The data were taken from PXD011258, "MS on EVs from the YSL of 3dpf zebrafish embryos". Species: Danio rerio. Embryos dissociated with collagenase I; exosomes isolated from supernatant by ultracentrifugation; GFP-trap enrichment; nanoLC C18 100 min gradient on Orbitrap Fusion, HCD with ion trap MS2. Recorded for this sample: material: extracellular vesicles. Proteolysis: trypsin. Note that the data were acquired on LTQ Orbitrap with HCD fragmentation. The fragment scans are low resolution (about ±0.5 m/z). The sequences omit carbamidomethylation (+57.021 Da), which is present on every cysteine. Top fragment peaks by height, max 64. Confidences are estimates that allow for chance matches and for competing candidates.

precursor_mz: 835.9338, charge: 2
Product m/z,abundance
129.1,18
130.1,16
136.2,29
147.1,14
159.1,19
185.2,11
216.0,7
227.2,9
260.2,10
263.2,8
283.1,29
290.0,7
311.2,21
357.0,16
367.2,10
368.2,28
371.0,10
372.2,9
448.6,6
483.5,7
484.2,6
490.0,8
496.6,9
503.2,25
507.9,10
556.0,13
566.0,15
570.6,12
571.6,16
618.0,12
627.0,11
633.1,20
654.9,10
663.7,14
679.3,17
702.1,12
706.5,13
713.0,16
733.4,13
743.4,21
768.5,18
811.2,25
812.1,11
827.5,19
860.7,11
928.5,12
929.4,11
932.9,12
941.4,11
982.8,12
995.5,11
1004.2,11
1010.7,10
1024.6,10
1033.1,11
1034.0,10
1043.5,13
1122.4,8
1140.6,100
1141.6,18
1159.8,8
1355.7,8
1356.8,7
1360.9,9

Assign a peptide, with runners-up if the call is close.
FYGYPDGKPCILIK, almost certain

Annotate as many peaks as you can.
129.1: y1-H2O, 136.2: Y immonium, 147.1: y1, 260.2: y2, 283.1: a2, 311.2: b2, 368.2: b3, 503.2: a4, 706.5: b12 2+, 743.4: b6 or y6, 928.5: y8 or b8, 1043.5: y9, 1140.6: y10, 1141.6: y10 iso1, 1360.9: y12

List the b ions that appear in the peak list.
b2, b3 and b12.